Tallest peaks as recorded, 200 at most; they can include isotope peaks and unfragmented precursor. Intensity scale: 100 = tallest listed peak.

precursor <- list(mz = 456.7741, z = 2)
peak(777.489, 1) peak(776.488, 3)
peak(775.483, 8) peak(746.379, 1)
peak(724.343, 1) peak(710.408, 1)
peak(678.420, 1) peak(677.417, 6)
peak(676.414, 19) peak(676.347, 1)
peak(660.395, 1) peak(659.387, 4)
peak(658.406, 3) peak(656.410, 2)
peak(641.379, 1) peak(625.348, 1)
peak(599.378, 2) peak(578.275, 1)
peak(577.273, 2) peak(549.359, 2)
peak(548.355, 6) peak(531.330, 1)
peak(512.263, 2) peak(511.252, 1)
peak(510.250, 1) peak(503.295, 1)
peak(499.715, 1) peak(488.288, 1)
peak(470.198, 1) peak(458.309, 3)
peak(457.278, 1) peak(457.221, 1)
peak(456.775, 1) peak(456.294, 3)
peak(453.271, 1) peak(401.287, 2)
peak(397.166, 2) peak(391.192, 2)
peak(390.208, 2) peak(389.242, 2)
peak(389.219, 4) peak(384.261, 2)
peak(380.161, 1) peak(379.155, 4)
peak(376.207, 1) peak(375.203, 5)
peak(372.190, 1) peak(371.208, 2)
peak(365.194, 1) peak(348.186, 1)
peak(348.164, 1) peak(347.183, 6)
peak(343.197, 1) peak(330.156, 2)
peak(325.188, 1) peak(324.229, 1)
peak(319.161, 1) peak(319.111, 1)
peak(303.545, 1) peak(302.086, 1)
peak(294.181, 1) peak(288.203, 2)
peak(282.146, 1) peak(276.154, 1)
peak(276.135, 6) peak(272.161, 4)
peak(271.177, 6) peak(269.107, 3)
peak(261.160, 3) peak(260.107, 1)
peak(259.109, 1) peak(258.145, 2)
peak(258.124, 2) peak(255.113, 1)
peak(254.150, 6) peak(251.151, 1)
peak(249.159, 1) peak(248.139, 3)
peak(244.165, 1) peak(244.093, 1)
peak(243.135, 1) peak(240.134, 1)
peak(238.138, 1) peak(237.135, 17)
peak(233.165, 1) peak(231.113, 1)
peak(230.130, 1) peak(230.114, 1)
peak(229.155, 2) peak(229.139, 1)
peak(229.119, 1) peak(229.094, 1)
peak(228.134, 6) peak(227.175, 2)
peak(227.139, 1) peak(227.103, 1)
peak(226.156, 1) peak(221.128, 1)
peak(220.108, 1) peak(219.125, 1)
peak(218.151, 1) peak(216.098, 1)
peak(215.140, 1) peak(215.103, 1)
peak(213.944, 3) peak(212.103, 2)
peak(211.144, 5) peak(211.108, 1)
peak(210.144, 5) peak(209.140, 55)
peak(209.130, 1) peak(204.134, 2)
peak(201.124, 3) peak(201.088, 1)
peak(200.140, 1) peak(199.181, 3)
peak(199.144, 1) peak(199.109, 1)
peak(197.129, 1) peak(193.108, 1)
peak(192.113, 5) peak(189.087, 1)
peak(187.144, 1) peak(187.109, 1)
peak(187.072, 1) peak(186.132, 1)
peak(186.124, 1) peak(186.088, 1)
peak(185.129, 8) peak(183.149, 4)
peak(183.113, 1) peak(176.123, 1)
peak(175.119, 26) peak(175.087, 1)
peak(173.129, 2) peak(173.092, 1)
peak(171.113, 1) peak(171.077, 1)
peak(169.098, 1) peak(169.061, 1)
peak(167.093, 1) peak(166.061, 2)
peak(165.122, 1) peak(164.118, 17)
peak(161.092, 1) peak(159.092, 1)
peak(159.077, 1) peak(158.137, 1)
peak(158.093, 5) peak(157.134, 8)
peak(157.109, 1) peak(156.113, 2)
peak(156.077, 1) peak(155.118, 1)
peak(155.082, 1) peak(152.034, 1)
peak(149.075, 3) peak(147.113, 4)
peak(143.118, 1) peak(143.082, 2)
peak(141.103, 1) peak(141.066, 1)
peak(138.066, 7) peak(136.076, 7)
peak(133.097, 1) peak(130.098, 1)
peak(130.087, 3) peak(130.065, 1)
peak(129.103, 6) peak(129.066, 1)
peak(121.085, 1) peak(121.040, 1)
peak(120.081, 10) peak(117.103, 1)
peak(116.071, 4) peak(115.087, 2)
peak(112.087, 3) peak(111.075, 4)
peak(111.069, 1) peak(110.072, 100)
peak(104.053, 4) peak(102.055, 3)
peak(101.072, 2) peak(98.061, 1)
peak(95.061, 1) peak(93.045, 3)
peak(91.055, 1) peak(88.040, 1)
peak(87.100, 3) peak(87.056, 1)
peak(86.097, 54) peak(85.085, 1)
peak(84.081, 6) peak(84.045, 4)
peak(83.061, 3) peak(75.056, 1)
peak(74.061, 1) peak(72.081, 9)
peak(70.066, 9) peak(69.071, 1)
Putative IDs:
- HVQFLIR (99%)
Modified residues: none
Elemental formula: C43H69N13O9
Theoretical neutral mass: 911.5341 Da
Precursor error: -0.5 ppm
Bonds covered: 6 of 6
Protein match: Protein GlcT (glcT, Q99UC2)
Position in protein: 211-217
Measured neutral mass: 911.534 Da
Fragment matches: 175.119 y1; 288.203 y2; 401.287 y3; 548.355 y4; 676.414 y5; 775.483 y6; 237.135 b2; 365.194 b3; 512.263 b4; 625.348 b5; 157.109 y1-H2O; 158.093 y1-NH3; 271.177 y2-NH3; 384.261 y3-NH3; 531.330 y4-NH3; 659.387 y5-NH3; 219.125 b2-H2O; 347.183 b3-H2O; 348.164 b3-NH3; 209.140 a2; 456.775 precursor++; 199.181 int(LI-CO); 200.140 int(VQ-CO); 227.175 int(LI); 228.134 int(VQ); 233.165 int(FL-CO); 248.139 int(QF-CO); 261.160 int(FL); 276.135 int(QF); 375.203 int(VQF); 389.219 int(QFL); 488.288 int(VQFL); 72.081 Imm-V; 84.045 Imm-Q-NH3; 86.097 Imm-L/I; 101.072 Imm-Q; 110.072 Imm-H; 112.087 Imm-R-NH3; 120.081 Imm-F; 87.100 Imm-L/I isotope; 111.075 Imm-H isotope; 121.085 Imm-F isotope; 176.123 y1 isotope; 210.144 a2 isotope; 229.139 int(VQ) isotope; 238.138 b2 isotope; 348.186 b3-H2O isotope; 376.207 int(VQF) isotope; 457.278 precursor++ isotope; 549.359 y4 isotope; 660.395 y5-NH3 isotope; 677.417 y5 isotope; 678.420 y5 2nd isotope; 776.488 y6 isotope; 777.489 y6 2nd isotope

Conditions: organism=Staphylococcus aureus. Conditions of this sample: strain: SA191REV (sequence type 239); material: cells; medium: LB. Enzyme used for proteolysis: trypsin. MS/MS acquired on Q Exactive HF.